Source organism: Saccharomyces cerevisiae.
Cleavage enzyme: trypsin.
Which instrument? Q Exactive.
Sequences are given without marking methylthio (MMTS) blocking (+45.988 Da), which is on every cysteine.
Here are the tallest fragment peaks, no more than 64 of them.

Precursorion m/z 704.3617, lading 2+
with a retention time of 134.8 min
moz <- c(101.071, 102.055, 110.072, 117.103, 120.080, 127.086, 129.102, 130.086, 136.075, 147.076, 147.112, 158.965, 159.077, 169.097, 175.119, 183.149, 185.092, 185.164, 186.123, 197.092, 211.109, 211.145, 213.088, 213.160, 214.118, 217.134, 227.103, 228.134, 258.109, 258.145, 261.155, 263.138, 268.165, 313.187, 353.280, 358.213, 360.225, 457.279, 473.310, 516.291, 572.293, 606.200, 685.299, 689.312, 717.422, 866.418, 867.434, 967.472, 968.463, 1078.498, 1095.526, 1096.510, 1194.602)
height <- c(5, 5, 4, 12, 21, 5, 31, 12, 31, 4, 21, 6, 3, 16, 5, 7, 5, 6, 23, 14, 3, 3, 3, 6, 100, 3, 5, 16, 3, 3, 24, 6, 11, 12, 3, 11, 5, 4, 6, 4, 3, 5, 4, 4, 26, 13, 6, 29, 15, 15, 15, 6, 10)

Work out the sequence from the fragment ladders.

The neutral mass of the precursor (m/z 704.3617, 2+) is 1406.709 Da.

y series | from C-terminus | start H2O + H+ (19.018):
y1 147.112: +128.094 = K
y2 261.155: +114.043 = N
y3 360.225: +99.070 = V
y4 473.310: +113.085 = L/I
y6 717.422: +244.112 = a gap that may be F + P, or L/I + M (this step gives no order)
y7 866.418: +148.996 = C(+45.99)
y8 967.472: +101.054 = T
y9 1095.526: +128.054 = Q
y10 1194.602: +99.076 = V
Last y ion to MH+: 213.11 = a gap that may be G + R, or N + V (this step gives no order)

b series from the N-terminal end, starting value H+ (1.007):
b2 214.118: +213.111 = a gap that may be G + R, or N + V (this step gives no order)
b3 313.187: +99.069 = V

Sequence with mass gaps: <213.111>VQTC<244.112>LVNK. Mass does not tell L from I, so L stands for either.

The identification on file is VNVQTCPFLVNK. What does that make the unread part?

VN weighs 213.111, for the gap of 213.111.
PF weighs 244.121, for the gap of 244.112.
Calculated mass 1406.705 Da; observed 1406.709 Da.

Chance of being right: 0.99
Peaks accounted for:
mz,ion
214.12,b_2
129.10,y_1-H2O
967.47,y_8
717.42,y_6
261.16,y_2
186.12,a_2
147.11,y_1
120.08,immonium F
228.13,internal-VQ
1095.53,y_9
1078.50,y_9-NH3
197.09,b_2-NH3
866.42,y_7
130.09,y_1-NH3
313.19,b_3
358.21,internal-PFL
1194.60,y_10
213.16,internal-LV
185.16,internal-LV-CO
473.31,y_4
101.07,immonium Q
360.23,y_3
457.28,internal-PFLV